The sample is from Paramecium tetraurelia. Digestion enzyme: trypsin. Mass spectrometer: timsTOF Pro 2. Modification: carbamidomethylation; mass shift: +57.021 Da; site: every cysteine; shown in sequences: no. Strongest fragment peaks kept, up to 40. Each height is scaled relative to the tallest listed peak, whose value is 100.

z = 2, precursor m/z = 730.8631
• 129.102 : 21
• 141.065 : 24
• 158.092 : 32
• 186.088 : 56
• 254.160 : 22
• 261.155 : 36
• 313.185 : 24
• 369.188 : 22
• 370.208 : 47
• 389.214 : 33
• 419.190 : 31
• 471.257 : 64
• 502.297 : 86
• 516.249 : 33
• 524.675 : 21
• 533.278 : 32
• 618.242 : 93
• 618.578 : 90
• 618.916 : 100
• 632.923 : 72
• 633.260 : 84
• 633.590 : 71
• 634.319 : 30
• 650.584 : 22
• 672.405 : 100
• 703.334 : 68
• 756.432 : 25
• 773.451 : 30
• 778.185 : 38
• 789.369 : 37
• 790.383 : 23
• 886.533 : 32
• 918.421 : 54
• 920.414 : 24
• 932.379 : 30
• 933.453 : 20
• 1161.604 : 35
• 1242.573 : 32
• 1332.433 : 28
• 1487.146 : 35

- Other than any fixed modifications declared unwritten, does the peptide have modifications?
  No, none.

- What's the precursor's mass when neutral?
  The calculation (m/z − 1.00728) × 2 returns 1459.712 Da.

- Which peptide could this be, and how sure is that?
  NANCDLTGILQNK
Probability: 0.99

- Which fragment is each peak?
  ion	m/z
y1-H2O	129.102
a2	158.092
b2	186.088
y2	261.155
y3	389.214
y4	502.297
y6	672.405
y7-NH3	756.432
y7	773.451
y8	886.533
y10	1161.604

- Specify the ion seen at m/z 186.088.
  That peak, m/z 186.088, is b2: the first 2 residues (NA), charge 1+.

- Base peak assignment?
  The annotation at m/z 672.405 is y6, which stands for the last 6 residues (GILQNK), charge 1+.

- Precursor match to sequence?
  Calc. m/z 730.8617, error +1.9 ppm.

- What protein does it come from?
  MmgE/PrpD N-terminal domain-containing protein (GSPATT00022808001, A0E2W9), residues 545 to 557.